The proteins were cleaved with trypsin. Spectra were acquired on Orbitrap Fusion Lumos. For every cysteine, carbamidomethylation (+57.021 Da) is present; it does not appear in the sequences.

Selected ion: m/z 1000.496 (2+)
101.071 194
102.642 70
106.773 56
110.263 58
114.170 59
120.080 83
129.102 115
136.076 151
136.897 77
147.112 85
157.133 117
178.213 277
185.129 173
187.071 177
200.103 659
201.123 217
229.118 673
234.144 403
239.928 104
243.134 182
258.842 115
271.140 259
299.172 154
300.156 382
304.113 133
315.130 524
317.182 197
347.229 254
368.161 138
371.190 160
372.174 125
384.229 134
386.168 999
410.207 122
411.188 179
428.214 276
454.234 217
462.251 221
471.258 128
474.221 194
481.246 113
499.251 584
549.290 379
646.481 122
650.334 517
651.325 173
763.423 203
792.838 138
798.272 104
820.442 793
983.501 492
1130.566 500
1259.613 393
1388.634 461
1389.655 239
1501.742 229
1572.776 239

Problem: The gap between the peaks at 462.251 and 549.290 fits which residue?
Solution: Gap of 87.039 observed, consistent with residue mass 87.032 for serine (S).

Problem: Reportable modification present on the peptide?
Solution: Negative.

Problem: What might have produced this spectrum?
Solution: IDAQAIEEFYGLTSDISK
Est. probability: 0.99

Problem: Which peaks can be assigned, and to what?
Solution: 101.07: Imm-Q; 120.08: Imm-F; 129.10: y1-H2O; 136.08: Imm-Y; 147.11: y1; 157.13: AI-CO internal; 185.13: AI internal; 187.07: DA internal; 200.10: AQ internal; 201.12: a2; 229.12: b2; 234.14: y2; 243.13: IE internal; 271.14: AQA internal; 300.16: b3; 304.11: TSD internal; 315.13: DAQ internal; 347.23: y3; 368.16: FYG internal; 372.17: IEE internal; 386.17: DAQA internal; 410.21: b4-H2O; 411.19: b4-NH3; 428.21: b4; 462.25: y4; 471.26: a5; 481.25: b5-H2O; 499.25: b5; 549.29: y5; 650.33: y6; 763.42: y7; 820.44: y8; 983.50: y9; 1130.57: y10; 1259.61: y11; 1501.74: y13; 1572.78: y14

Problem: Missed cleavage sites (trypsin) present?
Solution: No missed sites.

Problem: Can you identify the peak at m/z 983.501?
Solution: The ion observed at m/z 983.501 is y9. It represents the last 9 residues (YGLTSDISK), charge 1+.

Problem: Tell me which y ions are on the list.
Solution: y1, y2, y3, y4, y5, y6, y7, y8, y9, y10, y11, y13 and y14.

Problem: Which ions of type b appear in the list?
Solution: b2, b3, b4 and b5.